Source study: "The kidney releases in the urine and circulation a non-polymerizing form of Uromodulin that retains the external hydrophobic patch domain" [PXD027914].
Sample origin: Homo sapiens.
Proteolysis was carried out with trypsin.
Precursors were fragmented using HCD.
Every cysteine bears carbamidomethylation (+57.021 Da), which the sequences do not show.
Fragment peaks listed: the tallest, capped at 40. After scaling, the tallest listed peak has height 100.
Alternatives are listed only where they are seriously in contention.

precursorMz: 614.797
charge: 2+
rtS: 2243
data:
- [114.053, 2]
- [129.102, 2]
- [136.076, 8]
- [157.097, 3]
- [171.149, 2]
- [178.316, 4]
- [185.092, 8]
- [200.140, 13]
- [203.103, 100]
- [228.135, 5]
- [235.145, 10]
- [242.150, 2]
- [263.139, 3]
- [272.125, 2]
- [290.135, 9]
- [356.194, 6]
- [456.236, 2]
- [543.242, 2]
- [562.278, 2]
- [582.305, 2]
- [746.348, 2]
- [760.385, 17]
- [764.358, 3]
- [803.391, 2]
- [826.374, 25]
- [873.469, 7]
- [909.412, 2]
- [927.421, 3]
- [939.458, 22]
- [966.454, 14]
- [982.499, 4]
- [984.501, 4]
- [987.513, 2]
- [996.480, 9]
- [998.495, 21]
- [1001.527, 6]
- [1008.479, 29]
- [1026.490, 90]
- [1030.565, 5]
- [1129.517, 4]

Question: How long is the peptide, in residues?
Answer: A total of 10 residues.

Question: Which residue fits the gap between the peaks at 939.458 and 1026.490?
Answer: The step is 87.032; serine (S) has residue mass 87.032 and matches it.

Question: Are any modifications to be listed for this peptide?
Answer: No modifications to list.

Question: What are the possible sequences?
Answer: VYYREDLSPS
Match confidence: secure, 99%

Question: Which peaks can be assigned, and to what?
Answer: imm(Y) (136.076) | y2-H2O (185.092) | y2 (203.103) | a2 (235.145) | b2 (263.139) | y3-H2O (272.125) | y3 (290.135) | b9 2+ (562.278) | b4 (582.305) | y7 (803.391) | b6 (826.374) | b7 (939.458) | y8 (966.454) | a8 (998.495) | b8-H2O (1008.479) | b8 (1026.490) | y9 (1129.517)

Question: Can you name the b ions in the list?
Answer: b2, b4, b6, b7, b8 and b9.

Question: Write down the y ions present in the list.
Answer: y2, y3, y7, y8 and y9.